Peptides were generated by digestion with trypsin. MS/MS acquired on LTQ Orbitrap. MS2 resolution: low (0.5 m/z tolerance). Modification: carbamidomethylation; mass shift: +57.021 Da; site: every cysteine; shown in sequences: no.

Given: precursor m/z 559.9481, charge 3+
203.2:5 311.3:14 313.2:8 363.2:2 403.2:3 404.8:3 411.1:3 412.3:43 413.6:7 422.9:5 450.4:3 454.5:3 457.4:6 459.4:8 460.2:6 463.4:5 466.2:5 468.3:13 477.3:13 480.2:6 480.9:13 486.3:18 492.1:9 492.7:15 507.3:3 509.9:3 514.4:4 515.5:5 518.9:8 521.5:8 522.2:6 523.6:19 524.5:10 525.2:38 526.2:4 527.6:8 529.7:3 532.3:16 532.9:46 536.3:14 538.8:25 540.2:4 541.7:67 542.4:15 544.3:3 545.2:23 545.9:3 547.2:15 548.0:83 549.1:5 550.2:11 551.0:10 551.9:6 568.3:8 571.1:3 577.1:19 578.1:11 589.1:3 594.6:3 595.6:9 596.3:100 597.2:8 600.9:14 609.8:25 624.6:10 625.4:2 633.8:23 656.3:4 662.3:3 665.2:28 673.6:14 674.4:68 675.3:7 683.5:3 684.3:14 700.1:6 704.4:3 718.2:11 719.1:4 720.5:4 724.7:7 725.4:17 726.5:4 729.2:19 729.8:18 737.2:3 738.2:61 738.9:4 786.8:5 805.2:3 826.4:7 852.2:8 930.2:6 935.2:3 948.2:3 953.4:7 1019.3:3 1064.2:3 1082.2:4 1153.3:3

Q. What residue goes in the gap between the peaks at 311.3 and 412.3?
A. With a residue mass of 101.0, threonine (T) matches the gap of 101.0.

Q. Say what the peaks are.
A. {"311.3": "y3", "412.3": "y4", "525.2": "y5", "596.3": "y6", "725.4": "y7", "363.2": "y7(2+)", "826.4": "y8", "480.9": "y9(2+)", "545.2": "y10(2+)", "609.8": "y11(2+)", "674.4": "y12(2+)", "738.2": "y13(2+)", "492.7": "y13(3+)", "203.2": "b2", "589.1": "b5", "718.2": "b6", "852.2": "b7", "953.4": "b8", "477.3": "b8(2+)", "541.7": "b9(2+)", "1153.3": "b10", "577.1": "b10(2+)", "633.8": "b11(2+)", "684.3": "b12(2+)", "507.3": "y5-18", "536.3": "y10-18(2+)", "600.9": "y11-18(2+)", "468.3": "b8-18(2+)", "532.9": "b9-18(2+)", "526.2": "y5 iso1", "597.2": "y6 iso1", "719.1": "b6 iso1", "726.5": "y7 iso1"}

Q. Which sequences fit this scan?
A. DSQEEEK[Label:13C(6)]TEALTSAK[Label:13C(6)]
Match probability: 0.99

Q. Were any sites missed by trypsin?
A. No site was missed.

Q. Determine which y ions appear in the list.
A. y3, y4, y5, y6, y7, y8, y9, y10, y11, y12 and y13.

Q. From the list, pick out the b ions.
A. b2, b5, b6, b7, b8, b9, b10, b11 and b12.